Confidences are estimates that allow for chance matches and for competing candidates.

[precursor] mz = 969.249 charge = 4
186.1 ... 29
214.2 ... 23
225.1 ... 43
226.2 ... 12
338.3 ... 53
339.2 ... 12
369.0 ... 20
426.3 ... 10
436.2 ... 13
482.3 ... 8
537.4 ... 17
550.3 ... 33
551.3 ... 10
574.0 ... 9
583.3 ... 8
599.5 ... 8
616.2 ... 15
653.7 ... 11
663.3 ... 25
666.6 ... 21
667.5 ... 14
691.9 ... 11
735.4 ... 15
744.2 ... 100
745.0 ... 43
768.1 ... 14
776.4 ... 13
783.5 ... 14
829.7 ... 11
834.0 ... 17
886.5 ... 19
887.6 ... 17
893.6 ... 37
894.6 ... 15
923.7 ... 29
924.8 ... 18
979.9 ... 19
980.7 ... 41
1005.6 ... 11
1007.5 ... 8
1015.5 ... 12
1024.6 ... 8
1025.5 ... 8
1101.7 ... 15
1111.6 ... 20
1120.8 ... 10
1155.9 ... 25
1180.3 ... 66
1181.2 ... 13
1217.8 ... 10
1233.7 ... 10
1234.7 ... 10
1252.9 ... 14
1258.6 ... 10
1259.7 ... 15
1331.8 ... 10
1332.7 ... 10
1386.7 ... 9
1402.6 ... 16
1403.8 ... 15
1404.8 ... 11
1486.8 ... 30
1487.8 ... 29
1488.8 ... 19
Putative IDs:
* SHIPEQLMHIYSQPIAILQTSDLFSMPEQLHAAK [0.90]
Modified residues: none | Elemental formula: C174H273N45O51S2 | Monoisotopic mass: 3872.9594 Da | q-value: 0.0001 | Protein match: Protein FAM171B (Fam171b, Q14CH0) | Position in protein: 524-557 | Measured neutral mass: 3872.967 Da | Order not fixed by the main ion series: S1-H2, P4-H9, I10-Q13, P14-A16, I17-T20, D22-L23, P27-E28, Q29-L30, H31-K34
Peak labels: 225.1 -> b2, 338.3 -> b3, 426.3 -> y4, 537.4 -> b9++, 667.5 -> y6, 744.2 -> y13++, 768.1 -> b20+++, 893.6 -> y8, 894.6 -> y8 13C, 923.7 -> b16++, 1015.5 -> y18++, 1024.6 -> y9, 1111.6 -> y10, 1155.9 -> y21++, 1258.6 -> y11, 1331.8 -> b11-H2O, 1486.8 -> y13, 1487.8 -> y13 13C

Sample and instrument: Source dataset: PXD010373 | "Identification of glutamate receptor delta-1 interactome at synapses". Sample organism: Mus musculus. Protein digestion was performed with trypsin. Instrument used: Orbitrap Fusion Lumos. Fragmentation used: HCD. Low-resolution MS/MS; allow 0.5 m/z on fragment masses.